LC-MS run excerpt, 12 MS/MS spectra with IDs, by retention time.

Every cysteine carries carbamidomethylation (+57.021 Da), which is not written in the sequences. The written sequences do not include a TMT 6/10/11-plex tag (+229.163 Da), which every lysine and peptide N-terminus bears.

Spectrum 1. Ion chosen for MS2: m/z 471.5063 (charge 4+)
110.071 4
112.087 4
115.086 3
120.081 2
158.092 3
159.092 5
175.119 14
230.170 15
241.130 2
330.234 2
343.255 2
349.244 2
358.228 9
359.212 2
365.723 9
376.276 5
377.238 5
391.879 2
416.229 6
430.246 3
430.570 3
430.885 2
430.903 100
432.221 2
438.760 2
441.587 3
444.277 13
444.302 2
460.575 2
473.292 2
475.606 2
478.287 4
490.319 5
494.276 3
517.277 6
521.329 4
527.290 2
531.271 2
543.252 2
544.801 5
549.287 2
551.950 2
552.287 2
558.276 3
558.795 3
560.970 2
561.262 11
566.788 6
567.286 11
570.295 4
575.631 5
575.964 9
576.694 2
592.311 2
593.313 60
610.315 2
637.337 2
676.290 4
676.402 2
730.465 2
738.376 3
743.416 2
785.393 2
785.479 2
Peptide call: FTDTRKDEQER [0.99]
Mods: only the fixed ones
Calculated monoisotopic mass: 1881.9950 Da
Share of listed intensity explained: 60%
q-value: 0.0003
Fragment annotation:
175.119 y1
432.221 y3
561.262 y4
676.290 y5
517.277 y6 2+
430.903 y8 3+
377.238 b1
478.287 b2
593.313 b3
441.587 b7 3+
527.290 b9 3+
158.092 y1-NH3
543.252 y4-H2O
637.337 y8-NH3 2+
349.244 a1
473.292 internal KD
112.087 imm(R-NH3)
120.081 imm(F)
230.170 intact tag

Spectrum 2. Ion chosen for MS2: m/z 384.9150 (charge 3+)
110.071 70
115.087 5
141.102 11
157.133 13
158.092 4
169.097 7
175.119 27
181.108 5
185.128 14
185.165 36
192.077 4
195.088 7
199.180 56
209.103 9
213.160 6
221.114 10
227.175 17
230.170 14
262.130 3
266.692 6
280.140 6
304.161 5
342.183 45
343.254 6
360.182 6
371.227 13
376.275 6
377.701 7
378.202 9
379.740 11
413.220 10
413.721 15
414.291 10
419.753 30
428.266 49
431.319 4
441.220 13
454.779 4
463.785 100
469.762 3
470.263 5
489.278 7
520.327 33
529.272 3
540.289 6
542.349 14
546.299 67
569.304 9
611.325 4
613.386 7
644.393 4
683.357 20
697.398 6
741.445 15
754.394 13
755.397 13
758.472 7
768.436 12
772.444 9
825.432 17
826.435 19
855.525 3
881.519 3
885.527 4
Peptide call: LTLAPVGPR [0.85]
Mods: only the fixed ones
Calculated monoisotopic mass: 1151.7229 Da
Share of listed intensity explained: 10%
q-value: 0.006
Fragment annotation:
175.119 y1
428.266 y4
343.254 b1
158.092 y1-NH3
230.170 intact tag
Likely interfering peptide: LAQAVHER (3+, m/z 384.89): y2 304.161, b2 414.291, y3 441.220, y4 540.289, b3 542.349, y5 611.325, b4 613.386

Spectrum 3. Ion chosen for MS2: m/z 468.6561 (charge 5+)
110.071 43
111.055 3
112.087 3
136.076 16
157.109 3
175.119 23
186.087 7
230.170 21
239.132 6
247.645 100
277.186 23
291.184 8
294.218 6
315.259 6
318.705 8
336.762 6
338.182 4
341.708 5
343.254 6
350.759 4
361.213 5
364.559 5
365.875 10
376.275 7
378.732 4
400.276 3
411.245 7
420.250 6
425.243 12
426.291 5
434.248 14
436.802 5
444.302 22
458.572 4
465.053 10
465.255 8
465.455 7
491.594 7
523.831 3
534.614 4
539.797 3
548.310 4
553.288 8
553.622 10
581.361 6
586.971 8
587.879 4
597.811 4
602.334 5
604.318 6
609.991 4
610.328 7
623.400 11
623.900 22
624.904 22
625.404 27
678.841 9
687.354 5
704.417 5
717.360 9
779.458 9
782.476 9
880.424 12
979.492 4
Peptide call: ITHTGQVYDEKDYRR [0.99]
Mods: only the fixed ones
Calculated monoisotopic mass: 2338.2435 Da
Share of listed intensity explained: 63%
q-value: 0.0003
Fragment annotation:
175.119 y1
247.645 y3 2+
548.310 y6 2+
365.875 y6 3+
458.572 y8 3+
491.594 y9 3+
553.288 y11 3+
586.971 y12 3+
343.254 b1
444.302 b2
581.361 b3
291.184 b3 2+
341.708 b4 2+
434.248 b6 2+
687.354 b10 2+
157.109 y1-H2O
239.132 y3-NH3 2+
539.797 y6-NH3 2+
426.291 b2-H2O
361.213 b5-H2O 2+
425.243 b6-H2O 2+
678.841 b10-NH3 2+
315.259 a1
465.053 precursor-H2O 5+
465.255 precursor-NH3 5+
186.087 internal GQ
602.334 internal DEK
717.360 internal DEKD
110.071 imm(H)
112.087 imm(R-NH3)
136.076 imm(Y)
230.170 intact tag
465.455 precursor-NH3 5+ isotope
553.622 y11 3+ isotope

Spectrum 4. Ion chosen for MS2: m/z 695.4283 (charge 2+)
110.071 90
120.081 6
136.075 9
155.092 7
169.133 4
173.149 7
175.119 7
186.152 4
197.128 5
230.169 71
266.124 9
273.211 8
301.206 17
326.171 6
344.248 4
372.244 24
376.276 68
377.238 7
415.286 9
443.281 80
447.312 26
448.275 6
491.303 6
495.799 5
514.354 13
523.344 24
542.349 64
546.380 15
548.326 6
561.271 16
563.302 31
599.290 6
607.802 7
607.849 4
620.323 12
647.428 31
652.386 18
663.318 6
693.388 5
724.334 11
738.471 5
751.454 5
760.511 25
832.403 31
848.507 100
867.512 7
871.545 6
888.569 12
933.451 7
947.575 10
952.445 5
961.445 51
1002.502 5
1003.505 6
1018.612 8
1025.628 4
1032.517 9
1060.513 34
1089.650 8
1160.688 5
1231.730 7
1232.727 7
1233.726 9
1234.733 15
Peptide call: AAAVPVEFK [0.99]
Mods: only the fixed ones
Calculated monoisotopic mass: 1388.8433 Da
Share of listed intensity explained: 50%
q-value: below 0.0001
Fragment annotation:
376.276 y1
523.344 y2
652.386 y3
751.454 y4
848.507 y5
947.575 y6
1018.612 y7
1089.650 y8
301.206 b1
372.244 b2
443.281 b3
542.349 b4
738.471 b6
867.512 b7
273.211 a1
344.248 a2
415.286 a3
514.354 a4
169.133 internal VP-CO
197.128 internal VP
326.171 internal PVE
120.081 imm(F)
230.169 intact tag
Likely interfering peptide: FADGPDEVHQLTVAK (3+, m/z 695.72): y2 447.312, b2 448.275, y3 546.380, b3 563.302, b4 620.323, y4 647.428, y5 760.511, b6 832.403, y6 888.569, b7 961.445, y7 1025.628, b8 1060.513

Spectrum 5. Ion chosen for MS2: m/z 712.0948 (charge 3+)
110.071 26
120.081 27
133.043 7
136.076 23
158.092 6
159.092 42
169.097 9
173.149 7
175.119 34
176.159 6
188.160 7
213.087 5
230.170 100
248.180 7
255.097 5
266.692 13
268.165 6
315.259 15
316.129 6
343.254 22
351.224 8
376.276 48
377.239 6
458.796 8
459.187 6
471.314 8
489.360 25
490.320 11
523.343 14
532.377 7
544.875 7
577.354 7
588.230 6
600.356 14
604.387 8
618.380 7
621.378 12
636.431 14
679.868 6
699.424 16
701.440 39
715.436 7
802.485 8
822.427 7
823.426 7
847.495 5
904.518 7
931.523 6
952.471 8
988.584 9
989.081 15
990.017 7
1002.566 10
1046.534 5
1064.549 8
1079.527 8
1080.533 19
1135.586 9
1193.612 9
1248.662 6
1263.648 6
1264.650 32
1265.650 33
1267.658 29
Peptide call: FIQSPEDLEKLK [0.99]
Mods: only the fixed ones
Calculated monoisotopic mass: 2133.2654 Da
Share of listed intensity explained: 27%
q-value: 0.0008
Fragment annotation:
376.276 y1
489.360 y2
544.875 y5 2+
715.436 y8 2+
377.239 b1
490.320 b2
618.380 b3
1046.534 b7
120.081 imm(F)
230.170 intact tag

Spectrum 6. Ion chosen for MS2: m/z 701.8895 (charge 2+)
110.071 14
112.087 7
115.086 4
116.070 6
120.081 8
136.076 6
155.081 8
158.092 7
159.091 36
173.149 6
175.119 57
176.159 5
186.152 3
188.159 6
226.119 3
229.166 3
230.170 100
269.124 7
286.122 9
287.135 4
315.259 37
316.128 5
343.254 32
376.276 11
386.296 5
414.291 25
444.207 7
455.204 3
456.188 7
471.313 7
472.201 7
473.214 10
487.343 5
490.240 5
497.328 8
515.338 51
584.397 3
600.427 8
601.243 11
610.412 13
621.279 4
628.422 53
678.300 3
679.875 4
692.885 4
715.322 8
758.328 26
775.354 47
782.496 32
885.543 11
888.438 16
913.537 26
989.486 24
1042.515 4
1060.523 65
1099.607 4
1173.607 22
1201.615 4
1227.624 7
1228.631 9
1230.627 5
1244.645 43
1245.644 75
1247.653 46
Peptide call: IATLPGMWER [0.99]
Mods: only the fixed ones
Calculated monoisotopic mass: 1401.7641 Da
Share of listed intensity explained: 70%
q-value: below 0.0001
Fragment annotation:
175.119 y1
490.240 y3
621.279 y4
678.300 y5
775.354 y6
888.438 y7
989.486 y8
1060.523 y9
343.254 b1
414.291 b2
515.338 b3
628.422 b4
782.496 b6
913.537 b7
1099.607 b8
158.092 y1-NH3
287.135 y2-NH3
473.214 y3-NH3
758.328 y6-NH3
1042.515 y9-H2O
497.328 b3-H2O
610.412 b4-H2O
315.259 a1
386.296 a2
487.343 a3
600.427 a4
885.543 a7
692.885 precursor-H2O 2+
155.081 internal PG
286.122 internal PGM
316.128 internal WE
472.201 internal PGMW
601.243 internal PGMWE
112.087 imm(R-NH3)
159.091 imm(W)
230.170 intact tag

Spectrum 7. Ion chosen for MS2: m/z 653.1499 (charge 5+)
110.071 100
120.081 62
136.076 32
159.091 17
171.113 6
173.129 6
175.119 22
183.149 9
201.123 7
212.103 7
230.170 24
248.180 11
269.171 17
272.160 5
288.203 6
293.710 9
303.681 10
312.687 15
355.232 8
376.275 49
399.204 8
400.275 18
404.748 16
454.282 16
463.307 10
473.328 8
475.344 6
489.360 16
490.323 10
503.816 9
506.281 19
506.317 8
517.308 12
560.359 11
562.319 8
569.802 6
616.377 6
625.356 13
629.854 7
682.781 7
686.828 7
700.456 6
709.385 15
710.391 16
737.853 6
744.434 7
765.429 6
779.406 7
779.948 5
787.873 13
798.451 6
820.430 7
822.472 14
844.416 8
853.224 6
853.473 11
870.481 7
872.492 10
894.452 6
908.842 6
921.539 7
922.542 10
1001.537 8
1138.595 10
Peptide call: GIHSLAVVLMHSYTWAQHEQQVGTLAR [0.99]
Mods: only the fixed ones
Calculated monoisotopic mass: 3260.7080 Da
Share of listed intensity explained: 47%
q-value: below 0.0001
Fragment annotation:
175.119 y1
517.308 y5
616.377 y6
744.434 y7
872.492 y8
1001.537 y9
1138.595 y10
569.802 y10 2+
894.452 y15 2+
400.275 b2
269.171 b3 2+
312.687 b4 2+
404.748 b6 2+
454.282 b7 2+
503.816 b8 2+
560.359 b9 2+
303.681 b4-H2O 2+
171.113 internal AV
173.129 internal SL-CO
201.123 internal SL
272.160 internal SLA
110.071 imm(H)
136.076 imm(Y)
159.091 imm(W)
230.170 intact tag

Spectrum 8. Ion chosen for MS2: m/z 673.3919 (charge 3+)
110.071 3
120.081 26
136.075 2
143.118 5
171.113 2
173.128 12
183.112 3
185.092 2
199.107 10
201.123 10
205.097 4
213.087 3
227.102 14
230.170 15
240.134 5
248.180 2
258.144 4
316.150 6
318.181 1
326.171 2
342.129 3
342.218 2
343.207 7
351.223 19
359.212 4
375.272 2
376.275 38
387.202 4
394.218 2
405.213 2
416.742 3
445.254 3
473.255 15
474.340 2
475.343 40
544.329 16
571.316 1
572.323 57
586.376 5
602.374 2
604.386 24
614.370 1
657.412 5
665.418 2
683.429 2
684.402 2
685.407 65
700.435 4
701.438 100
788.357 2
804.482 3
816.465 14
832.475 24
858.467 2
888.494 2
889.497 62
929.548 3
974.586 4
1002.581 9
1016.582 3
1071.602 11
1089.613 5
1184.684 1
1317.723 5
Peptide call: ENVIFGISLDPEVK [0.99]
Mods: only the fixed ones
Calculated monoisotopic mass: 2017.1501 Da
Share of listed intensity explained: 94%
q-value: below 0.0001
Fragment annotation:
376.275 y1
475.343 y2
604.386 y3
701.438 y4
351.223 y4 2+
816.465 y5
929.548 y6
1016.582 y7
359.212 b1
473.255 b2
572.323 b3
685.407 b4
832.475 b5
889.497 b6
1002.581 b7
1089.613 b8
1317.723 b10
586.376 y3-H2O
683.429 y4-H2O
342.218 y4-H2O 2+
1071.602 b8-H2O
1184.684 b9-H2O
544.329 a3
657.412 a4
804.482 a5
974.586 a7
143.118 internal GI-CO
171.113 internal GI
173.128 internal IS-CO
183.112 internal IS-H2O
185.092 internal DP-CO
199.107 internal PE-CO
201.123 internal IS
205.097 internal FG
213.087 internal DP
227.102 internal PE
240.134 internal GIS-H2O
258.144 internal GIS
316.150 internal SLD
318.181 internal IFG
326.171 internal LDP
342.129 internal DPE
405.213 internal FGIS
120.081 imm(F)
230.170 intact tag

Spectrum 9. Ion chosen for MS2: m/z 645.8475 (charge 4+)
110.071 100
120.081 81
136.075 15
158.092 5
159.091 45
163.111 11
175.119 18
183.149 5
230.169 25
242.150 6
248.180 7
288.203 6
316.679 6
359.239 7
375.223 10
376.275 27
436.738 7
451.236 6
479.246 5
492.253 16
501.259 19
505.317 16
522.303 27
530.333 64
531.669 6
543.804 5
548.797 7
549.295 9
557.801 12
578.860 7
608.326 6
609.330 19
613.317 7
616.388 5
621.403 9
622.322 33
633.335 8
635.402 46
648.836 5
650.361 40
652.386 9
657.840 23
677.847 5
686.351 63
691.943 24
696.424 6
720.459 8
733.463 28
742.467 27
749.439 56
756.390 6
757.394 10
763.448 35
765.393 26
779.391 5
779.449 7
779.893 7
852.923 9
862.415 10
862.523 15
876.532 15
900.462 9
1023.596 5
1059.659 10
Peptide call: HQNPGHTLEAGWFLLQYALR [0.99]
Mods: only the fixed ones
Calculated monoisotopic mass: 2579.3600 Da
Share of listed intensity explained: 58%
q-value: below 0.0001
Fragment annotation:
175.119 y1
288.203 y2
359.239 y3
522.303 y4
650.361 y5
763.448 y6
876.532 y7
1023.596 y8
609.330 b3
900.462 b6
501.259 b7 2+
557.801 b8 2+
622.322 b9 2+
657.840 b10 2+
686.351 b11 2+
779.391 b12 2+
852.923 b13 2+
158.092 y1-NH3
633.335 y5-NH3
492.253 b7-H2O 2+
548.797 b8-H2O 2+
613.317 b9-H2O 2+
648.836 b10-H2O 2+
242.150 internal LQ
110.071 imm(H)
120.081 imm(F)
136.075 imm(Y)
159.091 imm(W)
230.169 intact tag
549.295 b8-H2O 2+ isotope
779.893 b12 2+ isotope
Likely interfering peptide: KFPLDPLITHVLPFEK (4+, m/z 646.15): y1 376.275, y2 505.317, y3 652.386, y4 749.439, y5 862.523, b5 1059.659

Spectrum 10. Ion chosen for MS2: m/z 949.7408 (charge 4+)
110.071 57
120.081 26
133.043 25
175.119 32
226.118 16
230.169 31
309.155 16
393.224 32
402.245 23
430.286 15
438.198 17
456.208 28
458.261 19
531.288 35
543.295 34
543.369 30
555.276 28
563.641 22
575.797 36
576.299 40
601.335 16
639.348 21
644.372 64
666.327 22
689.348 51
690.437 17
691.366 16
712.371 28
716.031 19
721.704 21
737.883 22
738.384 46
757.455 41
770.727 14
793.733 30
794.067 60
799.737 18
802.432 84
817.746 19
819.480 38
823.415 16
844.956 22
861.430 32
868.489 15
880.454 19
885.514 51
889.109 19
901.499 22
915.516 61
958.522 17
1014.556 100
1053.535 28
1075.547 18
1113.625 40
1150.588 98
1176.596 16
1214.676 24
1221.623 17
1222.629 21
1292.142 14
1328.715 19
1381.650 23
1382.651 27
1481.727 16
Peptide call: SIIFEEHMDKINSCFSANTVEQIIENLR [0.99]
Mods: only the fixed ones
Calculated monoisotopic mass: 3794.9377 Da
Share of listed intensity explained: 49%
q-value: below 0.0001
Fragment annotation:
175.119 y1
402.245 y3
531.288 y4
644.372 y5
757.455 y6
885.514 y7
1014.556 y8
1113.625 y9
1214.676 y10
1328.715 y11
430.286 b2
543.369 b3
690.437 b4
819.480 b5
543.295 b7 2+
666.327 b9 2+
844.956 b10 2+
563.641 b10 3+
901.499 b11 2+
601.335 b11 3+
958.522 b12 2+
639.348 b12 3+
721.704 b14 3+
770.727 b15 3+
799.737 b16 3+
823.415 b17 3+
861.430 b18 3+
868.489 y7-NH3
110.071 imm(H)
120.081 imm(F)
133.043 imm(C(cam))
230.169 intact tag

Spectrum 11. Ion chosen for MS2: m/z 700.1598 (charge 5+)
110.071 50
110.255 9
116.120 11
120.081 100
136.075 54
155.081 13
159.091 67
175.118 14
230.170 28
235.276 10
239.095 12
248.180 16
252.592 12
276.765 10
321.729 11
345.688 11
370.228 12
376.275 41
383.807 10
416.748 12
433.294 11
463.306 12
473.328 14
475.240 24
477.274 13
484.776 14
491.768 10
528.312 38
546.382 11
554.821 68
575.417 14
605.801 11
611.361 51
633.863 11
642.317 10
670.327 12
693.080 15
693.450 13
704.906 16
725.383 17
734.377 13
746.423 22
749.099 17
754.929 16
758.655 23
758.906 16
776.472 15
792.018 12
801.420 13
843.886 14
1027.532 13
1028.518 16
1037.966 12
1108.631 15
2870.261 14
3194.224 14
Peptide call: RPVYSLYIWTFGVNMTEAAVEDLHHYR [0.90]
Mods: only the fixed ones
Calculated monoisotopic mass: 3495.7601 Da
Share of listed intensity explained: 47%
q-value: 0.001
Fragment annotation:
175.118 y1
475.240 y3
725.383 y5
605.801 y10 2+
670.327 y11 2+
416.748 b5 2+
1108.631 b7
554.821 b7 2+
611.361 b8 2+
754.929 b10 2+
110.071 imm(H)
120.081 imm(F)
136.075 imm(Y)
159.091 imm(W)
230.170 intact tag

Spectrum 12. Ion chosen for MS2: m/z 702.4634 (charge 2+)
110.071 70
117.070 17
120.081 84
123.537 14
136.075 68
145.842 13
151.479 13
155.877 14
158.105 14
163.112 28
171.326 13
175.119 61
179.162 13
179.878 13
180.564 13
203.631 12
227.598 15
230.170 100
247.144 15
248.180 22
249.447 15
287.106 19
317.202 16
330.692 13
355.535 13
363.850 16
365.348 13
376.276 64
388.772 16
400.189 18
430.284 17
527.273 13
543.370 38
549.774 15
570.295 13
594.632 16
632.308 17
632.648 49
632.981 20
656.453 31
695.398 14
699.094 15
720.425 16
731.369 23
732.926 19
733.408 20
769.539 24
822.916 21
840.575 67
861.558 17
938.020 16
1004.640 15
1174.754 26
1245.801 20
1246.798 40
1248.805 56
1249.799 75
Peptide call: SLLLLAYLIR [0.99]
Mods: only the fixed ones
Calculated monoisotopic mass: 1402.9115 Da
Share of listed intensity explained: 29%
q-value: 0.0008
Fragment annotation:
175.119 y1
861.558 y7
317.202 b1
430.284 b2
543.370 b3
656.453 b4
769.539 b5
840.575 b6
136.075 imm(Y)
230.170 intact tag

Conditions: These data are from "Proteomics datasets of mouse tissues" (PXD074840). Species of origin: Mus musculus. Experimental condition: strain: C57BL/6N; sex: male and female mixed in TMT set. Cleaved with trypsin. MS2 spectra: HCD, acquired on Orbitrap Exploris 240.